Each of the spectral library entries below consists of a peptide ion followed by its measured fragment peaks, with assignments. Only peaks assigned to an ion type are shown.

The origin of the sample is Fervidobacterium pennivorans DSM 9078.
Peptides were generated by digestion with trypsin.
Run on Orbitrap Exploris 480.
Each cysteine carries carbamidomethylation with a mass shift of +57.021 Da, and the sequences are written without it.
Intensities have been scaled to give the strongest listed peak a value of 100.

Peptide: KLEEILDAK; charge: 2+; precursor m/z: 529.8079
[129.102,100] y1-H2O
[130.086,19] y1-NH3
[147.113,42] y1
[201.123,7] y2-NH3
[218.150,35] y2
[225.159,7] b2-NH3
[242.186,6] b2
[333.176,7] y3
[446.258,5] y4
[817.427,20] y7
[841.463,10] b7
[930.513,15] y8
Probability: 0.99

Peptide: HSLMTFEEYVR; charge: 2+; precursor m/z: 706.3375
[120.081,4] immonium F
[136.075,9] immonium Y
[158.093,4] y1-NH3
[173.129,5] int SL-CO
[175.119,26] y1
[197.104,16] a2
[201.124,4] int SL
[207.088,10] b2-H2O
[225.098,100] b2
[320.172,8] b3-H2O
[338.182,23] b3
[406.164,3] int FEE
[437.251,9] y3
[469.224,6] b4
[552.259,4] b5-H2O
[566.294,10] y4
[695.337,9] y5
[697.333,36] precursor-H2O++
[842.402,19] y6
[943.451,45] y7
[1074.493,55] y8
[1187.575,84] y9
[1256.591,9] y10-H2O
[1274.607,93] y10
Probability: 0.99